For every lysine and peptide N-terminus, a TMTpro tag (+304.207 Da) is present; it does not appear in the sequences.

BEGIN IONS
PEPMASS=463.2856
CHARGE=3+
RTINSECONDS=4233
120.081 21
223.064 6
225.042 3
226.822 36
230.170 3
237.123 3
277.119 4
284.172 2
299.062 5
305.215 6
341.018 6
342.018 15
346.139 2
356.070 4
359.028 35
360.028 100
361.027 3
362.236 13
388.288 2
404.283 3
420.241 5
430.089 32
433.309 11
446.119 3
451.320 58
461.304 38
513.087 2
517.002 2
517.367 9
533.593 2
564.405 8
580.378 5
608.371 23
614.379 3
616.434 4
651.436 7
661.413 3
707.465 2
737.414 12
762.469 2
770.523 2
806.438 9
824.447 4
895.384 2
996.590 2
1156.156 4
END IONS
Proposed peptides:
  GVFESLK (99%)
Molecular formula: C52[13C]14H108N10[15N]4O17; Theoretical neutral mass: 1386.8368 Da; Matched intensity: 42%; Bonds covered: 6 of 6; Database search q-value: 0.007; Source protein: Gliding-motility protein MglA (MglA, Q6MH29); Location: 175-181; Observed mass: 1386.835 Da; Residues whose order the peaks leave open: none
Labelled peaks: {"120.08": "immonium F", "277.12": "internal-FE", "305.22": "cleaved tag", "362.24": "b1", "433.31": "a2", "451.32": "y1", "461.30": "b2", "564.41": "y2", "580.38": "a3", "608.37": "b3", "651.44": "y3", "737.41": "b4", "762.47": "y4-H2O", "806.44": "b5-H2O", "824.45": "b5"}

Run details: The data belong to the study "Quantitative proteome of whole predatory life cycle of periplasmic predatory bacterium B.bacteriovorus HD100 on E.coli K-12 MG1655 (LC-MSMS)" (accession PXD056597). organism=Bdellovibrio bacteriovorus HD100. Experimental condition: strain: HD100 and K-12 MG1655; material: cell pellet; genotype: wild type; medium: Ca/HEPES buffer. Proteins were proteolysed with trypsin. Data acquired on Orbitrap Fusion Lumos.